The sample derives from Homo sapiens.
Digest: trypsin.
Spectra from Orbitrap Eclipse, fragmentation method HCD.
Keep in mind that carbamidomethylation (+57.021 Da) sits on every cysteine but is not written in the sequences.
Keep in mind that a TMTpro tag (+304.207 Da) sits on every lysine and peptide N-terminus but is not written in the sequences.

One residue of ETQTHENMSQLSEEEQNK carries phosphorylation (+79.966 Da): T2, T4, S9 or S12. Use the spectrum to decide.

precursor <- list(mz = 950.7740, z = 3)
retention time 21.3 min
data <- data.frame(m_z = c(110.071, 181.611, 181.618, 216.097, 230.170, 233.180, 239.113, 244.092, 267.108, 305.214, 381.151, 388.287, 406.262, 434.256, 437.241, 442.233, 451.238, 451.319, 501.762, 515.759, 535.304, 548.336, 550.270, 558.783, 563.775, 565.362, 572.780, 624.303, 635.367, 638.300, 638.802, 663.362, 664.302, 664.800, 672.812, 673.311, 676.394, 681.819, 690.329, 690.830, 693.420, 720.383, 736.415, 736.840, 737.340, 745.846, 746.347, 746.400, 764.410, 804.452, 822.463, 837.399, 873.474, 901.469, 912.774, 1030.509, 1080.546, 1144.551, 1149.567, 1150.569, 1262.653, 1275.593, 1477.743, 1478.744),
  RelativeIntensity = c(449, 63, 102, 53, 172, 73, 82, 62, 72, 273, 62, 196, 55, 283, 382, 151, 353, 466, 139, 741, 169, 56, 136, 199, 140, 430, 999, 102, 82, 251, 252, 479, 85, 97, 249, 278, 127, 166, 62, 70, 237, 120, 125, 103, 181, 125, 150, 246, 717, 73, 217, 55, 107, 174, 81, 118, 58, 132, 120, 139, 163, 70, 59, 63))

S12 fits b9(2+) at 681.819 and b10(2+) at 745.846; the alternative, S9, fails to. Evidence: b6(2+) at 515.759, b7(2+) at 572.780 and b4 at 764.410. Fits S12. Does not fit T4. Ion(s) b6(2+) at 515.759, b7(2+) at 572.780 and b4 at 764.410: match for S12, no match for T2. Result: site S12, ETQTHENMSQLS(ph)EEEQNK.

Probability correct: 98%
Matched peaks: H immonium = 110.071; int(SQ) = 216.097; int(TH) = 239.113; int(EN) = 244.092; int(HE) = 267.108; tag ion = 305.214; int(HEN) = 381.151; a1 = 406.262; b1 = 434.256; b5-H2O(2+) = 442.233; b5(2+) = 451.238; y1 = 451.319; b6(2+) = 515.759; b2 = 535.304; y2-NH3 = 548.336; b7-H2O(2+) = 563.775; y2 = 565.362; b7(2+) = 572.780; a3 = 635.367; b8(2+) = 638.300; b8(2+) isotope = 638.802; b3 = 663.362; b9-H2O(2+) = 672.812; b9-H2O(2+) isotope = 673.311; y3-NH3 = 676.394; b9(2+) = 681.819; y3 = 693.420; a4 = 736.415; b10-H2O(2+) = 736.840; b10-H2O(2+) isotope = 737.340; b10(2+) = 745.846; b10(2+) isotope = 746.347; b4-H2O = 746.400; b4 = 764.410; y4-H2O = 804.452; y4 = 822.463; a5 = 873.474; b5 = 901.469; b6 = 1030.509; y6 = 1080.546; b7 = 1144.551; y7-H3PO4 = 1149.567; y7-H3PO4 isotope = 1150.569; y8-H3PO4 = 1262.653; b8 = 1275.593; y10-H3PO4 = 1477.743; y10-H3PO4 isotope = 1478.744